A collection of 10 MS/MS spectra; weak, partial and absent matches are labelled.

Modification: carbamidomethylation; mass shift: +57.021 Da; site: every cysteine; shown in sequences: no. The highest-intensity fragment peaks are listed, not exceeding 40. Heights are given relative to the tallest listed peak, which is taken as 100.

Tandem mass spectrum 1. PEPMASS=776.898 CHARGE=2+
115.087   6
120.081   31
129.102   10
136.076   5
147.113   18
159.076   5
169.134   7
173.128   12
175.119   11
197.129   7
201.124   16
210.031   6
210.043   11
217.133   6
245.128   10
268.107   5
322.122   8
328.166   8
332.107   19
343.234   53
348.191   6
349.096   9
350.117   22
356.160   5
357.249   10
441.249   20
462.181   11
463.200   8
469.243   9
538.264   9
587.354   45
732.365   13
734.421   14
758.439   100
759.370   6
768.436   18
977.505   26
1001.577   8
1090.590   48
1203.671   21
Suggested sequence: M(+15.99)W(+15.99)ILNEFPFPVK (90%)
Bonds covered: 7 of 11 | Precursor neutral mass: 1551.781 Da | Order not shown by the fragments: M1-W2, N5-E6, P8-F9, P10-V11
Ion assignments:
115.087   6 n/a
120.081   31 imm F
129.102   10 y1-H2O
136.076   5 n/a
147.113   18 y1
159.076   5 n/a
169.134   7 internal-PV-CO
173.128   12 n/a
175.119   11 n/a
197.129   7 internal-PV
201.124   16 n/a
210.031   6 n/a
210.043   11 n/a
217.133   6 internal-FP-CO
245.128   10 internal-FP
268.107   5 n/a
322.122   8 a2
328.166   8 n/a
332.107   19 b2-H2O
343.234   53 y3
348.191   6 n/a
349.096   9 n/a
350.117   22 b2
356.160   5 n/a
357.249   10 n/a
441.249   20 internal-PFPV
462.181   11 n/a
463.200   8 b3
469.243   9 n/a
538.264   9 n/a
587.354   45 y5
732.365   13 n/a
734.421   14 y6
758.439   100 n/a
759.370   6 n/a
768.436   18 n/a
977.505   26 y8
1001.577   8 n/a
1090.590   48 y9
1203.671   21 y10

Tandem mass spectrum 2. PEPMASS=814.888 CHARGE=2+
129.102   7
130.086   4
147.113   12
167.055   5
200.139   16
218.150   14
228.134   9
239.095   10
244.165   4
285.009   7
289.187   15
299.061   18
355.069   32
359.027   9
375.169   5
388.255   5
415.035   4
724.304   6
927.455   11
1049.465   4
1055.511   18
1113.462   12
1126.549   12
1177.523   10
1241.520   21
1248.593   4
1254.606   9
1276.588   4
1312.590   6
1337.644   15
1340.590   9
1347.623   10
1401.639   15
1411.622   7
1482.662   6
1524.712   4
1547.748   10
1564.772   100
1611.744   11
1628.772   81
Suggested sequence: NLM(+15.99)QAGAPYEQVAAK and a sodium ion in place of a proton (+21.982 Da), position not fixed by the fragments (90%)
Precursor neutral mass: 1627.761 Da
Ion assignments:
129.102   7 y1-H2O
130.086   4 y1-NH3
147.113   12 y1
167.055   5 n/a
200.139   16 a2
218.150   14 y2
228.134   9 b2
239.095   10 n/a
244.165   4 n/a
285.009   7 n/a
289.187   15 y3
299.061   18 n/a
355.069   32 n/a
359.027   9 n/a
375.169   5 b3
388.255   5 y4
415.035   4 n/a
724.304   6 n/a
927.455   11 y8
1049.465   4 b10-CH4SO
1055.511   18 y10
1113.462   12 b10
1126.549   12 y11
1177.523   10 b11-CH4SO
1241.520   21 b11
1248.593   4 n/a
1254.606   9 y12
1276.588   4 b12-CH4SO
1312.590   6 a12
1337.644   15 y13-CH4SO
1340.590   9 b12
1347.623   10 b13-CH4SO
1401.639   15 y13
1411.622   7 b13
1482.662   6 b14
1524.712   4 n/a
1547.748   10 n/a
1564.772   100 n/a
1611.744   11 n/a
1628.772   81 precursor

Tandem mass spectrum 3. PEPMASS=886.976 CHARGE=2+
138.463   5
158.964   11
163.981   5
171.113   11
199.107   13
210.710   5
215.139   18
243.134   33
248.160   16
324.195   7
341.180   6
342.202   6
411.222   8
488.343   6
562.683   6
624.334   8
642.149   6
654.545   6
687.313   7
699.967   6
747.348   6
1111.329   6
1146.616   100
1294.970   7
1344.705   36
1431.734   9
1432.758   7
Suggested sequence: ELVSPTPNNFN(+0.98)VLVTK (30%); alternatively ELVSPTPN(+0.98)NFNVLVTK (30%); alternatively ELVSPTPNN(+0.98)FNVLVTK (25%)
The fragments leave the site open.
Precursor neutral mass: 1771.937 Da
Ion assignments (top candidate):
138.463   5 n/a
158.964   11 n/a
163.981   5 n/a
171.113   11 internal-PT-CO
199.107   13 internal-PT
210.710   5 n/a
215.139   18 a2
243.134   33 b2
248.160   16 y2
324.195   7 b3-H2O
341.180   6 n/a
342.202   6 b3
411.222   8 b4-H2O
488.343   6 n/a
562.683   6 n/a
624.334   8 y11(2+)
642.149   6 n/a
654.545   6 n/a
687.313   7 internal-PNNFN(+0.98)V
699.967   6 n/a
747.348   6 n/a
1111.329   6 n/a
1146.616   100 y10
1294.970   7 n/a
1344.705   36 y12
1431.734   9 y13
1432.758   7 n/a

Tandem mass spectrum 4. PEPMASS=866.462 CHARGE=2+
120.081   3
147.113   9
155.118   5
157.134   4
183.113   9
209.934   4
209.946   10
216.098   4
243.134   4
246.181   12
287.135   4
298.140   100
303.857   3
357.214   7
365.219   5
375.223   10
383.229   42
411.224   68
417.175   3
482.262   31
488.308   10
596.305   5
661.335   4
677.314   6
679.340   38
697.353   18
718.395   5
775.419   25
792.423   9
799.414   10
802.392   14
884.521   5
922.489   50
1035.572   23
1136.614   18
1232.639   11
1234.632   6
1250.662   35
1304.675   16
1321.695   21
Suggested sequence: (+26.02)-VGDLANTIFGTEIEVK (90%)
Bonds covered: 13 of 15 | Precursor neutral mass: 1730.909 Da | Order not shown by the fragments: V1-G2, T11-E12
Ion assignments:
120.081   3 imm F
147.113   9 y1
155.118   5 a2
157.134   4 n/a
183.113   9 b2
209.934   4 n/a
209.946   10 n/a
216.098   4 internal-NT
243.134   4 internal-EI
246.181   12 y2
287.135   4 internal-ANT
298.140   100 b3
303.857   3 n/a
357.214   7 y3-H2O
365.219   5 n/a
375.223   10 y3
383.229   42 a4
411.224   68 b4
417.175   3 n/a
482.262   31 b5
488.308   10 y4
596.305   5 b6
661.335   4 n/a
677.314   6 n/a
679.340   38 b7-H2O
697.353   18 b7
718.395   5 y6
775.419   25 y7
792.423   9 b8-H2O
799.414   10 n/a
802.392   14 n/a
884.521   5 n/a
922.489   50 y8
1035.572   23 y9
1136.614   18 y10
1232.639   11 n/a
1234.632   6 n/a
1250.662   35 y11
1304.675   16 y12-NH3
1321.695   21 y12

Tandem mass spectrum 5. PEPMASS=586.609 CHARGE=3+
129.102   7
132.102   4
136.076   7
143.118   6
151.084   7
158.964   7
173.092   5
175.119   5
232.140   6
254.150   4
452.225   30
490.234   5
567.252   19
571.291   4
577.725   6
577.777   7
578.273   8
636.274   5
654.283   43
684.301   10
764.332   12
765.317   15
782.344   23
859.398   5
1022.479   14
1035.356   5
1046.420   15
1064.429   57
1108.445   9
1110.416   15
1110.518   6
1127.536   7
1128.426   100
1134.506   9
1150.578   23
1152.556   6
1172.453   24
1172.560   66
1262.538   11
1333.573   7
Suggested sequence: ATVAM(+15.99)VGGSSVQSN(+0.98)GYGR (90%)
Bonds covered: 8 of 17 | Precursor neutral mass: 1756.805 Da | Order not shown by the fragments: A1-T2, V3-M5, V6-V11, G15-Y16
Ion assignments:
129.102   7 n/a
132.102   4 n/a
136.076   7 imm Y
143.118   6 n/a
151.084   7 n/a
158.964   7 n/a
173.092   5 b2
175.119   5 y1
232.140   6 y2
254.150   4 b3-H2O
452.225   30 y4
490.234   5 b5
567.252   19 y5
571.291   4 b6-H2O
577.725   6 n/a
577.777   7 n/a
578.273   8 n/a
636.274   5 y6-H2O
654.283   43 y6
684.301   10 n/a
764.332   12 y7-H2O
765.317   15 y7-NH3
782.344   23 y7
859.398   5 b10-H2O
1022.479   14 n/a
1035.356   5 n/a
1046.420   15 n/a
1064.429   57 n/a
1108.445   9 n/a
1110.416   15 n/a
1110.518   6 n/a
1127.536   7 n/a
1128.426   100 n/a
1134.506   9 n/a
1150.578   23 n/a
1152.556   6 n/a
1172.453   24 n/a
1172.560   66 n/a
1262.538   11 n/a
1333.573   7 n/a

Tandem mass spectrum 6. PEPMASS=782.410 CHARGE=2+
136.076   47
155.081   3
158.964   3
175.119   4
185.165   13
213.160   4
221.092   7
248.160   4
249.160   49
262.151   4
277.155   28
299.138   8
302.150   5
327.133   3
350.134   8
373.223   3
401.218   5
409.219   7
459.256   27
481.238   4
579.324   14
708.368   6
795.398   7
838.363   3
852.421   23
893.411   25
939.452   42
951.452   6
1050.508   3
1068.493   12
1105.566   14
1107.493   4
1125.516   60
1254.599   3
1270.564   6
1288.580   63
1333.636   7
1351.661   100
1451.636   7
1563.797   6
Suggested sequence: LVPGFVIQGGDPNTK and a sodium ion in place of a proton (+21.982 Da), position not fixed by the fragments (90%)
Precursor neutral mass: 1562.805 Da
Ion assignments:
136.076   47 n/a
155.081   3 n/a
158.964   3 n/a
175.119   4 n/a
185.165   13 a2
213.160   4 b2
221.092   7 n/a
248.160   4 y2
249.160   49 n/a
262.151   4 n/a
277.155   28 n/a
299.138   8 n/a
302.150   5 internal-PGF
327.133   3 n/a
350.134   8 n/a
373.223   3 n/a
401.218   5 internal-VPGF
409.219   7 n/a
459.256   27 y4
481.238   4 n/a
579.324   14 n/a
708.368   6 n/a
795.398   7 n/a
838.363   3 y8
852.421   23 n/a
893.411   25 n/a
939.452   42 n/a
951.452   6 y9
1050.508   3 y10
1068.493   12 n/a
1105.566   14 b11
1107.493   4 n/a
1125.516   60 n/a
1254.599   3 y12
1270.564   6 n/a
1288.580   63 n/a
1333.636   7 y13-H2O
1351.661   100 y13
1451.636   7 n/a
1563.797   6 n/a

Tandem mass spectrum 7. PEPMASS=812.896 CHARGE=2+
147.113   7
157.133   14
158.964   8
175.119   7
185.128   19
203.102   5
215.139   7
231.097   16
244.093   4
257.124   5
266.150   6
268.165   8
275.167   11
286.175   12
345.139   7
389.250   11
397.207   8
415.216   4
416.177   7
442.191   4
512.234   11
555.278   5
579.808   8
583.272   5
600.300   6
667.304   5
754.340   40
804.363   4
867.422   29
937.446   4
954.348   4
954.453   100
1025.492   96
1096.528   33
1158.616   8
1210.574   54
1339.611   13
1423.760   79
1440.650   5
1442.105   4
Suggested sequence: ALTENAASLSM(+31.99)DLTR (85%)
Bonds covered: 11 of 14 | Precursor neutral mass: 1623.777 Da | Order not shown by the fragments: A1-L2, M11-D12, L13-T14
Ion assignments:
147.113   7 n/a
157.133   14 a2
158.964   8 n/a
175.119   7 y1
185.128   19 b2
203.102   5 internal-TE-CO
215.139   7 internal-LT
231.097   16 internal-TE
244.093   4 internal-EN
257.124   5 internal-NAA
266.150   6 n/a
268.165   8 b3-H2O
275.167   11 n/a
286.175   12 b3
345.139   7 internal-TEN
389.250   11 y3
397.207   8 b4-H2O
415.216   4 b4
416.177   7 internal-TENA
442.191   4 n/a
512.234   11 b5-NH3
555.278   5 n/a
579.808   8 n/a
583.272   5 b6-NH3
600.300   6 b6
667.304   5 y5
754.340   40 y6
804.363   4 n/a
867.422   29 y7
937.446   4 n/a
954.348   4 n/a
954.453   100 y8
1025.492   96 y9
1096.528   33 y10
1158.616   8 n/a
1210.574   54 y11
1339.611   13 y12
1423.760   79 n/a
1440.650   5 y13
1442.105   4 n/a

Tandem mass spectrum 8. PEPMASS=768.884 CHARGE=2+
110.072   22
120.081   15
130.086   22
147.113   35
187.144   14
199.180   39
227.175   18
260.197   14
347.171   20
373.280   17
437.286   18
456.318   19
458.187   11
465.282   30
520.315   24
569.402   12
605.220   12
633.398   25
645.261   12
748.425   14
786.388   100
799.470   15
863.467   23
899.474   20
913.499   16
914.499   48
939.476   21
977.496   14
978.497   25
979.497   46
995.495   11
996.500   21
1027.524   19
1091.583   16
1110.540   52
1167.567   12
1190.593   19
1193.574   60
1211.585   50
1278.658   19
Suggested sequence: FAQYQIPQW(+31.99)PAR (35%)
Precursor neutral mass: 1535.753 Da
Ion assignments:
110.072   22 n/a
120.081   15 imm F
130.086   22 n/a
147.113   35 n/a
187.144   14 n/a
199.180   39 n/a
227.175   18 n/a
260.197   14 n/a
347.171   20 b3
373.280   17 n/a
437.286   18 n/a
456.318   19 n/a
458.187   11 n/a
465.282   30 n/a
520.315   24 n/a
569.402   12 n/a
605.220   12 n/a
633.398   25 n/a
645.261   12 n/a
748.425   14 n/a
786.388   100 y6
799.470   15 n/a
863.467   23 n/a
899.474   20 y7
913.499   16 n/a
914.499   48 n/a
939.476   21 n/a
977.496   14 n/a
978.497   25 n/a
979.497   46 n/a
995.495   11 n/a
996.500   21 n/a
1027.524   19 y8
1091.583   16 n/a
1110.540   52 n/a
1167.567   12 n/a
1190.593   19 y9
1193.574   60 n/a
1211.585   50 n/a
1278.658   19 n/a

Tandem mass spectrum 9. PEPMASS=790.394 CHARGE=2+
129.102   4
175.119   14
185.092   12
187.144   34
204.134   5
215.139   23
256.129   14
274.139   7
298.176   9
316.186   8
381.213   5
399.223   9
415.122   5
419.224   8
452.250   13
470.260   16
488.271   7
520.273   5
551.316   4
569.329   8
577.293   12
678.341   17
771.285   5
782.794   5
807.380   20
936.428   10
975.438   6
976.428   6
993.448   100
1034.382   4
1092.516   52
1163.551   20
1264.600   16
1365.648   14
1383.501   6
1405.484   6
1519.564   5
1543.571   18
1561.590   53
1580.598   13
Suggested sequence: TLTTAVGEETGTNTGK (99%)
Bonds covered: 12 of 15 | Precursor neutral mass: 1578.773 Da | Order not shown by the fragments: T1-L2, N13-T14, G15-K16
Ion assignments:
129.102   4 y1-H2O
175.119   14 n/a
185.092   12 n/a
187.144   34 a2
204.134   5 y2
215.139   23 b2
256.129   14 internal-TTA-H2O
274.139   7 internal-TTA
298.176   9 b3-H2O
316.186   8 b3
381.213   5 n/a
399.223   9 b4-H2O
415.122   5 n/a
419.224   8 y4
452.250   13 n/a
470.260   16 b5-H2O
488.271   7 b5
520.273   5 y5
551.316   4 n/a
569.329   8 b6-H2O
577.293   12 y6
678.341   17 y7
771.285   5 n/a
782.794   5 n/a
807.380   20 y8
936.428   10 y9
975.438   6 y10-H2O
976.428   6 y10-NH3
993.448   100 y10
1034.382   4 n/a
1092.516   52 y11
1163.551   20 y12
1264.600   16 y13
1365.648   14 y14
1383.501   6 n/a
1405.484   6 n/a
1519.564   5 n/a
1543.571   18 n/a
1561.590   53 n/a
1580.598   13 n/a

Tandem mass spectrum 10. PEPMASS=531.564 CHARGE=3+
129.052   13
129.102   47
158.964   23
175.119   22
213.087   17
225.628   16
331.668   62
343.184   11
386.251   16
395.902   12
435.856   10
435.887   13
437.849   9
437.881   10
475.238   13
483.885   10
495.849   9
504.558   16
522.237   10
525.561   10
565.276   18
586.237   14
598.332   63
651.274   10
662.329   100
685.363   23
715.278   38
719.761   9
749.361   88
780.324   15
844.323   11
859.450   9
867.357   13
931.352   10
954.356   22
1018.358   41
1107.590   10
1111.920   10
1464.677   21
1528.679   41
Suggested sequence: KM(+31.99)YMEESPDM(+15.99)KR (70%); alternatively KMYM(+31.99)EESPDM(+15.99)KR (15%)
The fragments leave the site open.
Precursor neutral mass: 1591.670 Da
Ion assignments (top candidate):
129.052   13 n/a
129.102   47 n/a
158.964   23 n/a
175.119   22 y1
213.087   17 internal-PD
225.628   16 y3(2+)
331.668   62 y5(2+)
343.184   11 n/a
386.251   16 y3-CH4SO
395.902   12 n/a
435.856   10 n/a
435.887   13 n/a
437.849   9 n/a
437.881   10 n/a
475.238   13 n/a
483.885   10 n/a
495.849   9 n/a
504.558   16 n/a
522.237   10 n/a
525.561   10 precursor-H2O(3+)
565.276   18 y4
586.237   14 b4
598.332   63 y5-CH4SO
651.274   10 y10(2+)
662.329   100 y5
685.363   23 y6-CH4SO
715.278   38 b5
719.761   9 n/a
749.361   88 y6
780.324   15 n/a
844.323   11 b6
859.450   9 n/a
867.357   13 n/a
931.352   10 b7
954.356   22 n/a
1018.358   41 n/a
1107.590   10 n/a
1111.920   10 n/a
1464.677   21 n/a
1528.679   41 n/a

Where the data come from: The sample under study is from Nitrososphaera viennensis EN76. Enzyme used for proteolysis: trypsin. The measurements were made on Q Exactive HF. Where isotope peaks gave a fragment's charge, it was converted to its singly charged m/z.